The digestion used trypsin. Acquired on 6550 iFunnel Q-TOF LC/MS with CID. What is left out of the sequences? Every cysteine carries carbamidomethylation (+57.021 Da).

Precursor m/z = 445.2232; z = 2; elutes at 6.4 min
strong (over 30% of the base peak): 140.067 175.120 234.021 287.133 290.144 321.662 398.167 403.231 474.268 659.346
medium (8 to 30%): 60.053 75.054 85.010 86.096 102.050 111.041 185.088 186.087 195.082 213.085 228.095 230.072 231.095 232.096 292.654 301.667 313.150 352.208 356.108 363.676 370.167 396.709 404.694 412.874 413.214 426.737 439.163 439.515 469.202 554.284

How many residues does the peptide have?
8 residues long.

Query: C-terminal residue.
Arginine, R.

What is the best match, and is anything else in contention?
ETGQAIDR
Est. probability: 99%

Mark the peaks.
86.096 = imm L/I; 175.120 = y1; 186.087 = GQ internal; 213.085 = b2-H2O; 231.095 = b2; 287.133 = TGQ internal; 290.144 = y2; 301.667 = y5++; 321.662 = y6-NH3++; 398.167 = b4-H2O; 403.231 = y3; 469.202 = b5-H2O; 474.268 = y4; 659.346 = y6